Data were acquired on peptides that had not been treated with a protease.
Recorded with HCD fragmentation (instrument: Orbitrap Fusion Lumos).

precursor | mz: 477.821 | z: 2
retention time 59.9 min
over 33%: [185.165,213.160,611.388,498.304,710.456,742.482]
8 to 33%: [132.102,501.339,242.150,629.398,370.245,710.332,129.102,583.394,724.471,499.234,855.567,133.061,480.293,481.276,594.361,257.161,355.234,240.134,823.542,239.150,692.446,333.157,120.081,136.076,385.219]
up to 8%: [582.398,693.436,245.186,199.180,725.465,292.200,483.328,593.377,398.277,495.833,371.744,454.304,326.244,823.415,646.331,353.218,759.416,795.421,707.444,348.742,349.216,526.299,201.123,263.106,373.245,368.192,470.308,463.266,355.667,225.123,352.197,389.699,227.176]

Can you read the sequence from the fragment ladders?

The precursor ion at m/z 477.821 carries charge 2+, so its neutral mass is 953.627 Da.

y series, reading in from the C-terminus, initial value water plus a proton (19.018):
y1 132.102: +113.084 = L/I
y2 245.186: +113.084 = L/I
y3 373.245: +128.059 = Q
y4 501.339: +128.094 = K
y5 629.398: +128.059 = Q
y6 742.482: +113.084 = L/I
y7 855.567: +113.085 = L/I
Difference between MH+ and the last y ion: 99.07 = V

b series, reading in from the N-terminus, initial value a proton (1.007):
b2 213.160: +212.153 = a gap that fits L/I + V (order open)
b3 326.244: +113.084 = L/I
b4 454.304: +128.060 = Q
b5 582.398: +128.094 = K
b6 710.456: +128.058 = Q
b7 823.542: +113.086 = L/I
Beyond the last b ion, up to the whole peptide (MH+, less water): 113.08 = L/I

The match is the peptide VLLQKQIL. Its calculated mass is 953.627 Da. Note that the steps do not separate L from I.

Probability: 99%
Peak labels:
y1	132.102
a2	185.165
b2	213.160
y2-H2O	227.176
LQ internal	242.150
y2	245.186
QK internal	257.161
b3	326.244
y3-H2O	355.234
LQK internal	370.245
y6 2+	371.744
y3	373.245
QKQ internal	385.219
b4	454.304
y4-H2O	483.328
LQKQ internal	498.304
y4	501.339
b5	582.398
y5	629.398
b6-H2O	692.446
b6-NH3	693.436
b6	710.456
y6	742.482
b7	823.542
y7	855.567